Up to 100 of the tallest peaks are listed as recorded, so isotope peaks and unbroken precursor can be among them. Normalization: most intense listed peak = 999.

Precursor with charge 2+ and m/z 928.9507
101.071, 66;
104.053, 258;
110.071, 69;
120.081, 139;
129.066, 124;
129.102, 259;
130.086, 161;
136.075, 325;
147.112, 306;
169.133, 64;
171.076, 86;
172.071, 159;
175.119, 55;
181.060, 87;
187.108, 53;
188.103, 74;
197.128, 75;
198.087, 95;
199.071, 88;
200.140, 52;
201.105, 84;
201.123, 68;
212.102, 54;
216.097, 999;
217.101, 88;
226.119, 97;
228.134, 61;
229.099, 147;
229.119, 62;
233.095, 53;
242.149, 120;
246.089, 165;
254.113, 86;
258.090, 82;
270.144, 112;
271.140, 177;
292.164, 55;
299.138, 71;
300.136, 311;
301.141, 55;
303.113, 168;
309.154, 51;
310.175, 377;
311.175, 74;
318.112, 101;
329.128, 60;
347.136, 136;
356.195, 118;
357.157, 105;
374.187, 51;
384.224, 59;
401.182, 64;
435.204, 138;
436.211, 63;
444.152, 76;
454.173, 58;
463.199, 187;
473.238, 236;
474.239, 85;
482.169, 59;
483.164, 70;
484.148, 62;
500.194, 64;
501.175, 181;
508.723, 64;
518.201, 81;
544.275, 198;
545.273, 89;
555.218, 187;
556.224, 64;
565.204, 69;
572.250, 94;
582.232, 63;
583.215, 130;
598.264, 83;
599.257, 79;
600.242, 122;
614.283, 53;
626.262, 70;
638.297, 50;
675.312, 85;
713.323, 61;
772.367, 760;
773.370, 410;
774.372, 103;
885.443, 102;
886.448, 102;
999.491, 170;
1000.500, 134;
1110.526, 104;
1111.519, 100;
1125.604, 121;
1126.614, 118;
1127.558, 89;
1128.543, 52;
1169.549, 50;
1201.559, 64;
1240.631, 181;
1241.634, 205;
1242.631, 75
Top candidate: TNMNGVLQNLPMAYYK (0.99)
Elemental formula: C82H129N21O24S2 | Matched intensity: 71% | Backbone bonds with an ion: 13 of 15 | Residues whose order the peaks leave open: T1-N2, N4-G5
Fragment assignments: [(216.10, "b_2"), (772.37, "y_6"), (773.37, "y_6 iso1"), (310.18, "y_2"), (136.08, "immonium Y"), (300.14, "int. PMA"), (147.11, "y_1"), (129.10, "y_1-H2O"), (104.05, "immonium M"), (473.24, "y_3"), (1241.63, "y_10 iso1"), (544.28, "y_4"), (463.20, "int. PMAY"), (501.18, "b_5-NH3"), (1240.63, "y_10"), (271.14, "int. NGV"), (999.49, "y_8"), (303.11, "int. MNG"), (246.09, "int. NM"), (130.09, "y_1-NH3"), (172.07, "int. NG"), (229.10, "int. PM"), (347.14, "b_3"), (1000.50, "y_8 iso1"), (600.24, "b_6-NH3"), (242.15, "int. LQ"), (1110.53, "y_9-NH3"), (774.37, "y_6 iso2"), (885.44, "y_7"), (886.45, "y_7 iso1"), (1111.52, "y_9-NH3 iso1"), (198.09, "b_2-H2O"), (1127.56, "y_9"), (217.10, "b_2 iso1"), (199.07, "b_2-NH3"), (675.31, "y_5"), (474.24, "y_3 iso1"), (201.11, "int. PM-CO"), (518.20, "b_5"), (599.26, "b_6-H2O"), (444.15, "b_4-NH3"), (1242.63, "y_10 iso2"), (188.10, "a_2"), (311.18, "y_2 iso1"), (626.26, "int. PMAYY"), (101.07, "immonium Q"), (500.19, "b_5-H2O"), (713.32, "b_7-NH3"), (228.13, "int. NL"), (329.13, "b_3-H2O"), (384.22, "int. NGVL"), (292.16, "y_2-H2O"), (301.14, "int. PMA iso1"), (200.14, "int. NL-CO")]

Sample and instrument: Digestion: trypsin. Fragmentation was carried out by HCD, with Q Exactive as the instrument.